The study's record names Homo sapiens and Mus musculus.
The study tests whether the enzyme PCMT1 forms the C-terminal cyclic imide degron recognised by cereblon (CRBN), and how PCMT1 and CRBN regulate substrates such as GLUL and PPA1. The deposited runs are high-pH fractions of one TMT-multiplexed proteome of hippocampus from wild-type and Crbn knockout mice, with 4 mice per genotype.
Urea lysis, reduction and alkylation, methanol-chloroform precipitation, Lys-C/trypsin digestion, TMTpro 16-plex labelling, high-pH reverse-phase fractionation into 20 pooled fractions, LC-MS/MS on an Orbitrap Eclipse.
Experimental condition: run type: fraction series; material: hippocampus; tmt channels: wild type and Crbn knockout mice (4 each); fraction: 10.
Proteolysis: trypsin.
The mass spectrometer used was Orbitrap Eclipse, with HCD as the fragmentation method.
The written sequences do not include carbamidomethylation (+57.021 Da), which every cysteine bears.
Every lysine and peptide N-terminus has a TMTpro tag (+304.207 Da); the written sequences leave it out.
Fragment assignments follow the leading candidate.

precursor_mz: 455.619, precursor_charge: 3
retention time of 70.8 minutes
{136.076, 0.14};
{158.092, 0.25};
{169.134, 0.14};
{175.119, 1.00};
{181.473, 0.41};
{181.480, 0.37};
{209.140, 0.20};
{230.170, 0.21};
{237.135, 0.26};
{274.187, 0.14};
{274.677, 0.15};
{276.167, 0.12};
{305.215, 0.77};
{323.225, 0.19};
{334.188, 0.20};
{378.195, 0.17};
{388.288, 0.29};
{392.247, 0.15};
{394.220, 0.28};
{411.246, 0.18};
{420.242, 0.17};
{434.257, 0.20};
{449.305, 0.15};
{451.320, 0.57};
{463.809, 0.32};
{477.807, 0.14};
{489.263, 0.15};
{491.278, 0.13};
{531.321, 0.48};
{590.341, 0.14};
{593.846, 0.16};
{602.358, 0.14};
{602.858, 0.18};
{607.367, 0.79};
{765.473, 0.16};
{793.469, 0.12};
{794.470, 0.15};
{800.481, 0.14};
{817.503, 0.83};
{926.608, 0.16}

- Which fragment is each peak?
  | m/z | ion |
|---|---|
| 158.092 | y1-NH3 |
| 175.119 | y1 |
| 209.140 | internal-VH-CO |
| 237.135 | internal-VH |
| 274.187 | y2 |
| 274.677 | b2^2+ |
| 305.215 | whole tag |
| 334.188 | internal-PVH |
| 392.247 | b1 |
| 394.220 | y3-NH3 |
| 411.246 | y3 |
| 477.807 | b6^2+ |
| 531.321 | b2-NH3 |
| 590.341 | y5-NH3 |
| 607.367 | y5 |
| 800.481 | y7-NH3 |
| 817.503 | y7 |

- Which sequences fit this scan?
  {"SRPLPVHVR": "confident, 99%"}